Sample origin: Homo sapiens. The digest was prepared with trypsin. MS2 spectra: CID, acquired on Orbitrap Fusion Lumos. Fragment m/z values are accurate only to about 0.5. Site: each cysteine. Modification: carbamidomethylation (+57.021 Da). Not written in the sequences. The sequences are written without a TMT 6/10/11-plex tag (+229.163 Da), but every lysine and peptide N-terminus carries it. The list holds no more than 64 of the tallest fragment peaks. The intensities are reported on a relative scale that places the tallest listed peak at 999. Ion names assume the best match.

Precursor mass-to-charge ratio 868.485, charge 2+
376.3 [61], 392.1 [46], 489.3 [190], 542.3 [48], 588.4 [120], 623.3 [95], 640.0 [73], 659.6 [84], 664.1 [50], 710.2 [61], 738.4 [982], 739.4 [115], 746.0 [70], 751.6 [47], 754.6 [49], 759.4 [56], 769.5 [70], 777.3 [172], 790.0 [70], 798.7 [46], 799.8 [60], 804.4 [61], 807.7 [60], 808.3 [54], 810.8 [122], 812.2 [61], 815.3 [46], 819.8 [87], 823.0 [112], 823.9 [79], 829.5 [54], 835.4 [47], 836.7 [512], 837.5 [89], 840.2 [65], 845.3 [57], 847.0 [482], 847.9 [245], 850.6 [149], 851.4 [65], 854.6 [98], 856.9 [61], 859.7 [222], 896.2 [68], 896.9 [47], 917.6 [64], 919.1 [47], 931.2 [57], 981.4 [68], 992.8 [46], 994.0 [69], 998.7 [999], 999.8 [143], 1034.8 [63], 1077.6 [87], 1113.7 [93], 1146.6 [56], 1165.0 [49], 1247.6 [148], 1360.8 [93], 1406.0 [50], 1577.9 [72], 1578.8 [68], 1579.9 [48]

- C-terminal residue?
  The residue is lysine (K).

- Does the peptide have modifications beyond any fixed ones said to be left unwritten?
  No.

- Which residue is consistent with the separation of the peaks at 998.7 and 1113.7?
  It works out to 115.0, which fits aspartate (D) (residue mass 115.0).

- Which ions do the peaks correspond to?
  m/z 376.3: y1
m/z 489.3: y2
m/z 588.4: y3
m/z 623.3: b3
m/z 659.6: y4
m/z 738.4: b4
m/z 739.4: b4 isotope
m/z 835.4: b5
m/z 859.7: p-H2O 2+
m/z 998.7: y7
m/z 999.8: y7 isotope
m/z 1077.6: b7
m/z 1113.7: y8
m/z 1247.6: b9
m/z 1360.8: b10
m/z 1406.0: y10

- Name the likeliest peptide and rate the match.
  - TYEDPNQAVLK, probability 0.99

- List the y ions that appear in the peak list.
  y1, y2, y3, y4, y7, y8 and y10.

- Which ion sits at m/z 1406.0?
  The peak at m/z 1406.0 is assigned to y10, which represents the last 10 residues (YEDPNQAVLK), charge 1+.

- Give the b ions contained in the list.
  b3, b4, b5, b7, b9 and b10.